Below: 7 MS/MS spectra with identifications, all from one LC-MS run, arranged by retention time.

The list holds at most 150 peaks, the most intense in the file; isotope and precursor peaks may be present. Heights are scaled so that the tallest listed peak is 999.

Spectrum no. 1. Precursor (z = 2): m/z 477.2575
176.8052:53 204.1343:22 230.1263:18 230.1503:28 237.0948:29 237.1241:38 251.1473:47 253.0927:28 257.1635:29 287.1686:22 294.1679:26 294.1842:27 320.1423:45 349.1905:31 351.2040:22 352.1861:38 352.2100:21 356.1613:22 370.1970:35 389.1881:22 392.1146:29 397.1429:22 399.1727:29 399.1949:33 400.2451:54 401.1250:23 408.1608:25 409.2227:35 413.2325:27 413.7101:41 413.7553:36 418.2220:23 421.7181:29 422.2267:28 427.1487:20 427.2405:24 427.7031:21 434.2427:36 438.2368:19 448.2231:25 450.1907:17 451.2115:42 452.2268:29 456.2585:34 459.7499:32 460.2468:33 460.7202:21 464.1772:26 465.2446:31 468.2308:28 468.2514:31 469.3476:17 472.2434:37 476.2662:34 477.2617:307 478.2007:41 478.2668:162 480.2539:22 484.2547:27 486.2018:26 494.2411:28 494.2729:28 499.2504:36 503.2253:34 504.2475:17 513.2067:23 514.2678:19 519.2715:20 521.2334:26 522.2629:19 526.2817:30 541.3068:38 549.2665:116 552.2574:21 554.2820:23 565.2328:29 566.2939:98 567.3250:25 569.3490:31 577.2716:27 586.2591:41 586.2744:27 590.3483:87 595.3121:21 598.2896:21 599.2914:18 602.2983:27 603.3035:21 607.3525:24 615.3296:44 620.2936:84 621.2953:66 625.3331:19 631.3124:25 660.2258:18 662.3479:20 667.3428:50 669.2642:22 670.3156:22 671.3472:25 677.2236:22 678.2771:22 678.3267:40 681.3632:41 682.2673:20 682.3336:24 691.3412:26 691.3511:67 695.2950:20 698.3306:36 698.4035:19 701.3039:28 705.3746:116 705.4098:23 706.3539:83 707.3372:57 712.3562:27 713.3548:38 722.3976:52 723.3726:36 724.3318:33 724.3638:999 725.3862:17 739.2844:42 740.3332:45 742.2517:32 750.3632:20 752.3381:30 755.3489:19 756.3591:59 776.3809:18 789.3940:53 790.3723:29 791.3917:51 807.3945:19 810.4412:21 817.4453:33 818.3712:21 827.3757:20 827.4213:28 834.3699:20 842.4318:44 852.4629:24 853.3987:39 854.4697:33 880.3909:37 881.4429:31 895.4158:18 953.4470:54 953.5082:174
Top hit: TKGTQSFGK
Match probability: 0.99
Close rivals: none close
Labelled peaks:
ion	m/z
y2	204.1343
b2	230.1503
b3	287.1686
y3	351.2040
y8-NH3 2+	418.2220
y4	438.2368
p-H2O 2+	468.2514
b5-NH3	499.2504
y5-NH3	549.2665
y5	566.2939
y6	667.3428
y7-H2O	706.3539
y7-NH3	707.3372
y7	724.3638
b8-H2O	789.3940
b8-NH3	790.3723
b8	807.3945
y8	852.4629
p	953.5082

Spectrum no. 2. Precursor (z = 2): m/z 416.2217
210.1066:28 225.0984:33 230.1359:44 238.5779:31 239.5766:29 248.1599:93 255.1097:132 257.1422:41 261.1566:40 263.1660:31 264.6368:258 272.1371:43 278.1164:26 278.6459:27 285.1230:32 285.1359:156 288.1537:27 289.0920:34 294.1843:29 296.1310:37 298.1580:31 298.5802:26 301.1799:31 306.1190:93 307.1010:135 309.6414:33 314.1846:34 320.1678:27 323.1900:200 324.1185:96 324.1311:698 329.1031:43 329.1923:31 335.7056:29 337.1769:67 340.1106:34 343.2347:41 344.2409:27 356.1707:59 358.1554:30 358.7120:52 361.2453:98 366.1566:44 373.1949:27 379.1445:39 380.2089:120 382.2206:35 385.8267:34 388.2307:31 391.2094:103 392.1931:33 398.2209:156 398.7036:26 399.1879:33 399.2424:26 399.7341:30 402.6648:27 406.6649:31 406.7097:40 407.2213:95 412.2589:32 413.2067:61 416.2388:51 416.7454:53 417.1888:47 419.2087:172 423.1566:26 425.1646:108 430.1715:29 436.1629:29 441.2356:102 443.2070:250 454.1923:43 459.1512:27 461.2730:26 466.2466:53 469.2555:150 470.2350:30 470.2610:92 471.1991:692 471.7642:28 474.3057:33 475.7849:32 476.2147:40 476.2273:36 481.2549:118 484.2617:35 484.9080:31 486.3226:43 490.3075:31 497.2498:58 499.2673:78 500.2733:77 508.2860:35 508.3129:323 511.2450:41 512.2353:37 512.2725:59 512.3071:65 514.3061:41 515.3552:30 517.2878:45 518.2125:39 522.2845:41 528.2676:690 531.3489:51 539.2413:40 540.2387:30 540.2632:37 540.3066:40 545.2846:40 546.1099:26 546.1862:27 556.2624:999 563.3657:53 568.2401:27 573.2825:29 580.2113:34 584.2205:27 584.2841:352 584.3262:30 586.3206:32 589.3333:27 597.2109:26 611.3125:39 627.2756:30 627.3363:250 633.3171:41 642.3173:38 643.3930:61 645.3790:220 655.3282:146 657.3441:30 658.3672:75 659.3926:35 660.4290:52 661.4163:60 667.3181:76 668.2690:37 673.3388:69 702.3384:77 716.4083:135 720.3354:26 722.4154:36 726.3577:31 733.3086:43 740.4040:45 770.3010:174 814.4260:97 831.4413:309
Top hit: DAHFLTK
Match probability: 0.98
Close rivals: none close
Labelled peaks:
ion	m/z
y2	248.1599
b3-H2O	306.1190
y5-H2O 2+	314.1846
y5 2+	323.1900
b3	324.1311
y3-H2O	343.2347
internal AHF	356.1707
y6 2+	358.7120
y3	361.2453
internal HFL	398.2209
p-H2O 2+	407.2213
a4	443.2070
internal AHFL	469.2555
internal AHFL isotope	470.2610
b4	471.1991
y4-H2O	490.3075
internal HFLT	499.2673
y4	508.3129
b5	584.2841
y5	645.3790
b6-H2O	667.3181
y6	716.4083
p	831.4413

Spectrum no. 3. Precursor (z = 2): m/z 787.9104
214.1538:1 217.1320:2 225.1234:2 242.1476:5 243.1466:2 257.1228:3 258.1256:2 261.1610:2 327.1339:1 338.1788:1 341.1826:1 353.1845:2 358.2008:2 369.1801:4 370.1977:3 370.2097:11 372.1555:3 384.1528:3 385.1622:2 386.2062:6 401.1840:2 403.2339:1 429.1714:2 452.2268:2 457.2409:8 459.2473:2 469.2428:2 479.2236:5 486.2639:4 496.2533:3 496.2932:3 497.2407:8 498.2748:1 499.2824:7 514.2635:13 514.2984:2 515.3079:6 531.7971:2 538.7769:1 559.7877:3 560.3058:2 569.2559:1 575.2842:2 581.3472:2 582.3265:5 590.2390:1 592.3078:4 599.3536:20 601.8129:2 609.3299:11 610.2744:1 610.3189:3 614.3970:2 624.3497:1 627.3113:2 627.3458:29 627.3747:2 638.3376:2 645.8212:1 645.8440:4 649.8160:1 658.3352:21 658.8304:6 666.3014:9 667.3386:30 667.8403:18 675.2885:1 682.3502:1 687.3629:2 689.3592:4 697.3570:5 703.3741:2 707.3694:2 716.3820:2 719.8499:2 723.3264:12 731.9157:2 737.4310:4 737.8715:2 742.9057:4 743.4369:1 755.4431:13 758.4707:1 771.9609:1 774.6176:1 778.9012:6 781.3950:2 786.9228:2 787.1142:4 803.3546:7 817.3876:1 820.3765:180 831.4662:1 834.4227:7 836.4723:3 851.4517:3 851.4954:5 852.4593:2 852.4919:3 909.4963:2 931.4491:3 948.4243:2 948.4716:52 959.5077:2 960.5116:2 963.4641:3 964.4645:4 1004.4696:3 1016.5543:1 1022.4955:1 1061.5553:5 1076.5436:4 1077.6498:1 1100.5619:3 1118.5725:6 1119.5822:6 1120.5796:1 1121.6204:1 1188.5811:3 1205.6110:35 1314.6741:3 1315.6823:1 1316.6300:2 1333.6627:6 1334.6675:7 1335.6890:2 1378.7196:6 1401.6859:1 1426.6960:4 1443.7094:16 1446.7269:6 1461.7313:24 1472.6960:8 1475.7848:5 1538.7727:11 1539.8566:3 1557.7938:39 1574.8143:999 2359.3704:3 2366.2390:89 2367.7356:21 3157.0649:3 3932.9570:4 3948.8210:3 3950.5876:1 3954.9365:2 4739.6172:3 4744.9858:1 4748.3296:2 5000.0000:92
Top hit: LQQSGIKPGPFC(cam)SR
Match probability: 0.99
Close rivals: none close
Labelled peaks:
ion	m/z
a2	214.1538
b2-NH3	225.1234
b2	242.1476
b3-NH3	353.1845
b3	370.2097
internal QSGI	386.2062
b4	457.2409
b5-H2O	496.2533
b5-NH3	497.2407
b5	514.2635
y10 2+	559.7877
y4	569.2559
a6	599.3536
b6-NH3	610.3189
b6	627.3458
y12-H2O 2+	658.3352
y5	666.3014
y12 2+	667.3386
y12 2+ isotope	667.8403
y6	723.3264
b7-H2O	737.4310
b7	755.4431
p-H2O 2+	778.9012
y7-NH3	803.3546
y7	820.3765
y8-NH3	931.4491
y8	948.4716
y9	1061.5553
y10-H2O	1100.5619
y10	1118.5725
y10 isotope	1119.5822
y10 2nd isotope	1120.5796
y11-NH3	1188.5811
y11	1205.6110
y12	1333.6627
y12 isotope	1334.6675
y13-H2O	1443.7094
y13	1461.7313
p	1574.8143

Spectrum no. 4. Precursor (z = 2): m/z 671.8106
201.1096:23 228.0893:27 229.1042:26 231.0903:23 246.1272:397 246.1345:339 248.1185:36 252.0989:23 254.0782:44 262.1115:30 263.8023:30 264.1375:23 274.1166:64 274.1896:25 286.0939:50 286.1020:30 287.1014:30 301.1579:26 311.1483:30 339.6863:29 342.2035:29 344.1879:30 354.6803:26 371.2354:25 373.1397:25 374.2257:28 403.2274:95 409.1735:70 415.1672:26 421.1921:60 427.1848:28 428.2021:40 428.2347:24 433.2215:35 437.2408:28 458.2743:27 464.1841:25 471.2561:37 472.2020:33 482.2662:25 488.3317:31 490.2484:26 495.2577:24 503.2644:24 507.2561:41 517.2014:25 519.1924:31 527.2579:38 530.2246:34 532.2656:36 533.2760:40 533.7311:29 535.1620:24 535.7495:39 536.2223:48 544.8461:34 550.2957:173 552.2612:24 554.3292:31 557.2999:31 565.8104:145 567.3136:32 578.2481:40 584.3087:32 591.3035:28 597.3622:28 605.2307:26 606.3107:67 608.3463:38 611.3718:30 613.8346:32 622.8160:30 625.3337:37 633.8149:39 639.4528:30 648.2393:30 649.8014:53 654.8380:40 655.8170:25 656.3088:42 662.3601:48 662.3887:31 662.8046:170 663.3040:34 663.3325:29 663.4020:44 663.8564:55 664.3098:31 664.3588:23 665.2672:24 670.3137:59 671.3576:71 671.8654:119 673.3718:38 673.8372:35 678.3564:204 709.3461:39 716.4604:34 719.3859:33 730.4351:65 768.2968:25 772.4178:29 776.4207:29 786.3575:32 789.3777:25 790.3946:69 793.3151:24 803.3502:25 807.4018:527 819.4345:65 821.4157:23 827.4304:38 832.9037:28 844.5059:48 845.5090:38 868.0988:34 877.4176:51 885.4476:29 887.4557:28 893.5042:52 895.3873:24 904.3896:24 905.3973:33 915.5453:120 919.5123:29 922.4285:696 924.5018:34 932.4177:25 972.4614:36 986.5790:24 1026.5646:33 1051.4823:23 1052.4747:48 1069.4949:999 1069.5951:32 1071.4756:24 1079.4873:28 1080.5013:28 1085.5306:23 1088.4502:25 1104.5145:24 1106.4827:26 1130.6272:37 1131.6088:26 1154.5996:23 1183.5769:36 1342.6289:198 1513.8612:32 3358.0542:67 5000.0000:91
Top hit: C(cam)LFDEQFEVR
Match probability: 0.99
Close rivals: none close
Labelled peaks:
ion	m/z
a2	246.1272
b2	274.1166
y2	274.1896
y5 2+	339.6863
y3	403.2274
b3	421.1921
y4-NH3	533.2760
b4	536.2223
y4	550.2957
p-H2O 2+	662.8046
p-H2O 2+ isotope	663.3040
b5	665.2672
y5	678.3564
y6-H2O	789.3777
b6	793.3151
y6	807.4018
y7-NH3	905.3973
y7	922.4285
y8-H2O	1051.4823
y8-NH3	1052.4747
y8	1069.4949

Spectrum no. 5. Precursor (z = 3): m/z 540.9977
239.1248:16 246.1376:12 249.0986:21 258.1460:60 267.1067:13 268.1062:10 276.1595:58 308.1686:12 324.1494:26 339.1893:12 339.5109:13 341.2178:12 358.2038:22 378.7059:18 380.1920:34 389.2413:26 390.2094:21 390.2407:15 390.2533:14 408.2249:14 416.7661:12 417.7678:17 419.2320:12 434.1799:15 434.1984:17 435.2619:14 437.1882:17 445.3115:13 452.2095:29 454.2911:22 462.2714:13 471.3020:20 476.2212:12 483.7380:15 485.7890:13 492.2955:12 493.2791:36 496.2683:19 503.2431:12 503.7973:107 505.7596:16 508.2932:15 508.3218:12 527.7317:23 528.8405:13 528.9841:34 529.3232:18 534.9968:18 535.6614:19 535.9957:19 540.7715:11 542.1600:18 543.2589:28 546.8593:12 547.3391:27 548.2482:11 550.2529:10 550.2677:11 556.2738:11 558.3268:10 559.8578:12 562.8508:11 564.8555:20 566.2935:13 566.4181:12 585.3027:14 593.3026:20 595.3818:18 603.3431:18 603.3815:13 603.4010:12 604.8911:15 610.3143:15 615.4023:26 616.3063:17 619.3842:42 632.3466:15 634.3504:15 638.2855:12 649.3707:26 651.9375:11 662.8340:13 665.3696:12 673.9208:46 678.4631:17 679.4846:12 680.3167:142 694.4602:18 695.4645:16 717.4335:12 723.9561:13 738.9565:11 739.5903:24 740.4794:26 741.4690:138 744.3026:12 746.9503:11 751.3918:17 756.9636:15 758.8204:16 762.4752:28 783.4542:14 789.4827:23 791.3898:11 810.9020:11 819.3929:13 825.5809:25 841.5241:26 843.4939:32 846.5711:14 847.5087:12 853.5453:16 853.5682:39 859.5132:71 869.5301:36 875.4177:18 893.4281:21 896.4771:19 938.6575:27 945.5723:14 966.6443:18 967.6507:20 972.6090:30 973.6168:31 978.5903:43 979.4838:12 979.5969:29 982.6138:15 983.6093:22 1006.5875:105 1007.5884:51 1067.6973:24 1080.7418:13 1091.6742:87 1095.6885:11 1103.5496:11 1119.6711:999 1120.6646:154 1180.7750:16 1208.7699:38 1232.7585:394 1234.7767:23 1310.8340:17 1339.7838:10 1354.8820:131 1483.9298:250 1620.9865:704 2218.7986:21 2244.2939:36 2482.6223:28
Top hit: HELIRPLFLILEK
Match probability: 0.99
Close rivals: none close
Labelled peaks:
ion	m/z
b2-H2O	249.0986
y2-H2O	258.1460
b2	267.1067
y2	276.1595
b3	380.1920
y3	389.2413
y3 isotope	390.2407
b4	493.2791
b8 2+	503.7973
p-H2O 3+	534.9968
y9 2+	564.8555
y5	615.4023
b5-NH3	632.3466
b5	649.3707
y6	762.4752
b7	859.5132
y8	972.6090
y8 isotope	973.6168
a8	978.5903
a8 isotope	979.5969
b8	1006.5875
b8 isotope	1007.5884
a9	1091.6742
b9	1119.6711
b9 isotope	1120.6646
b10	1232.7585
y11	1354.8820
y12	1483.9298
p	1620.9865

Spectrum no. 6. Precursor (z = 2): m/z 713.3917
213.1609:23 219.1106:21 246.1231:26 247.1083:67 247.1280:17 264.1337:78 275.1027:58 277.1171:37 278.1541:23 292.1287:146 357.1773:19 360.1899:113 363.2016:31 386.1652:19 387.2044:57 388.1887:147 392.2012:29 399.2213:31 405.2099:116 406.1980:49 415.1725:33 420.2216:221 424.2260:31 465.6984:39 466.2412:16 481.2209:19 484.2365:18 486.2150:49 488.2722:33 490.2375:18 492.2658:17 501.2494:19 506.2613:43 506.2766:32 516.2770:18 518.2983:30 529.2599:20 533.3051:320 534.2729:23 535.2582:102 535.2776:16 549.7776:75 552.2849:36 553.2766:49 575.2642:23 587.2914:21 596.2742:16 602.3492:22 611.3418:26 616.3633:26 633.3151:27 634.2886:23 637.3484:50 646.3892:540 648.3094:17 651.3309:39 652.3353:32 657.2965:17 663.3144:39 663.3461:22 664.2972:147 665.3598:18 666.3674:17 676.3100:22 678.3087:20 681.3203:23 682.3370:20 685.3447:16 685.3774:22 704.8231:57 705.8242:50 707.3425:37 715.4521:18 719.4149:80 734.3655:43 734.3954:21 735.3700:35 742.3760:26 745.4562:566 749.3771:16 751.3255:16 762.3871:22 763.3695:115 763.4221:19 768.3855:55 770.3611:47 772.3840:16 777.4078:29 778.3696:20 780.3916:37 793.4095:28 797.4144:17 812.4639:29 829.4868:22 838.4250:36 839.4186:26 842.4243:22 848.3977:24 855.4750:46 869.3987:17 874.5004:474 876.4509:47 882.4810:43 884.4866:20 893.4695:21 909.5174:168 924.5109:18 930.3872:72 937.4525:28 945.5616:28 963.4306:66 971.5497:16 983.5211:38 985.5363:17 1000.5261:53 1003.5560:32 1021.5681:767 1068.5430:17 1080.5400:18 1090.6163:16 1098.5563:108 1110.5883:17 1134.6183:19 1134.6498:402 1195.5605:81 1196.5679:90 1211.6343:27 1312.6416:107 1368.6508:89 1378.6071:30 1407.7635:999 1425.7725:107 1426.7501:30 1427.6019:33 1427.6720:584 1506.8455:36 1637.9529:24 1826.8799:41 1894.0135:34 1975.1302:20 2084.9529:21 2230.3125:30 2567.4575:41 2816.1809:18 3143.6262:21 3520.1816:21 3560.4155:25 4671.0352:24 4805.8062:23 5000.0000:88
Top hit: QYLFEVLIGSTR
Match probability: 0.99
Close rivals: none close
Labelled peaks:
ion	m/z
internal VL	213.1609
a2	264.1337
b2-NH3	275.1027
internal FE	277.1171
b2	292.1287
y3	363.2016
b3-H2O	387.2044
b3-NH3	388.1887
b3	405.2099
y4	420.2216
internal YLF	424.2260
y5-NH3	516.2770
y5	533.3051
b4-H2O	534.2729
b4-NH3	535.2582
b4-H2O isotope	535.2776
b4	552.2849
y6	646.3892
b5-H2O	663.3144
b5-NH3	664.2972
b5	681.3203
y7	745.4562
b6-H2O	762.3871
b6-NH3	763.3695
b6	780.3916
y8	874.5004
b7-NH3	876.4509
b7	893.4695
y9-H2O	1003.5560
y9	1021.5681
y10	1134.6498
p	1425.7725

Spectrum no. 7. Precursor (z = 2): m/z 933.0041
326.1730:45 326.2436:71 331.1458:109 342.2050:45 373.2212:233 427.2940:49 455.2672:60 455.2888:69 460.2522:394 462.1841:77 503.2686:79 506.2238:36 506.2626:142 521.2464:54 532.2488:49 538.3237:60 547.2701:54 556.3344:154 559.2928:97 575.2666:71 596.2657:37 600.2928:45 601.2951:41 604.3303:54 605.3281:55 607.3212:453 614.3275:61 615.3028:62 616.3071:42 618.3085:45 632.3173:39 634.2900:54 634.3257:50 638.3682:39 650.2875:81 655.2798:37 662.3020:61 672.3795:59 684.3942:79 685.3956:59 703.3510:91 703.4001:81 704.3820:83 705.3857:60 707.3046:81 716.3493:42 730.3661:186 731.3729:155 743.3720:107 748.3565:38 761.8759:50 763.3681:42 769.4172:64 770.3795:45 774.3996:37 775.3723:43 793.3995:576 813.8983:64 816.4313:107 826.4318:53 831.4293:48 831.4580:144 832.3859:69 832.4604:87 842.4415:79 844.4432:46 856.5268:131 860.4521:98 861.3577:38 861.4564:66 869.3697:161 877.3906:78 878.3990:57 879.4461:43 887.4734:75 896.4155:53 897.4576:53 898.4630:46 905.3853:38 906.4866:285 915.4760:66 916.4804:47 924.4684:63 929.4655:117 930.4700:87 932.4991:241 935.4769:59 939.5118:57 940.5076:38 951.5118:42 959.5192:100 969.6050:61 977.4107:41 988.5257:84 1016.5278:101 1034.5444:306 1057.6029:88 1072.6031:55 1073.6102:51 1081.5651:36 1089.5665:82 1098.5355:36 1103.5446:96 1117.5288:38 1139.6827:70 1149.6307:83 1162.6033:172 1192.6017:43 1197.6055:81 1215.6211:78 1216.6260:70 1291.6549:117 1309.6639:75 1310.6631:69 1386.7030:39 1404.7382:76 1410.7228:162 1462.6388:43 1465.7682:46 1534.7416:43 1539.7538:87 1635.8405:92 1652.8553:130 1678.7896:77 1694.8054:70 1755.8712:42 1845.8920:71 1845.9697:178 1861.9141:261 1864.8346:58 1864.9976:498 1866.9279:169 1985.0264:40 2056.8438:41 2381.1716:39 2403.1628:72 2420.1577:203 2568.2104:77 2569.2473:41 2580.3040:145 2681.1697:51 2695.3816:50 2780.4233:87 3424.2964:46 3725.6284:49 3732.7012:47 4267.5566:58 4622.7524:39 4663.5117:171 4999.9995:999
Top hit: LVLETFQQLWFSPTR
Match probability: 0.99
Close rivals: none close
Labelled peaks:
ion	m/z
b3	326.2436
internal VLE	342.2050
y3	373.2212
a4	427.2940
b4	455.2888
y4	460.2522
internal ETFQ	506.2238
b5-H2O	538.3237
b5	556.3344
y5	607.3212
b6	703.4001
y12-NH3 2+	761.8759
y12 2+	770.3795
y6	793.3995
b7	831.4580
b7 isotope	832.4604
y7	906.4866
b8	959.5192
y8-H2O	1016.5278
y8	1034.5444
b9	1072.6031
b9 isotope	1073.6102
y9	1162.6033
y10-H2O	1291.6549
y10	1309.6639
y10 isotope	1310.6631
y11	1410.7228
y12	1539.7538
y13-NH3	1635.8405
y13	1652.8553
p	1864.9976

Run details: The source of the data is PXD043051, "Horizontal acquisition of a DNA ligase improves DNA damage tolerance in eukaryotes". Sample: Adineta vaga. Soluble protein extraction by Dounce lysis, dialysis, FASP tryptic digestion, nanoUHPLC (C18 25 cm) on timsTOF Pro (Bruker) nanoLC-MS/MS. The sample: material: whole animal soluble protein extract. Proteolytic enzyme: trypsin. Instrument: timsTOF Pro.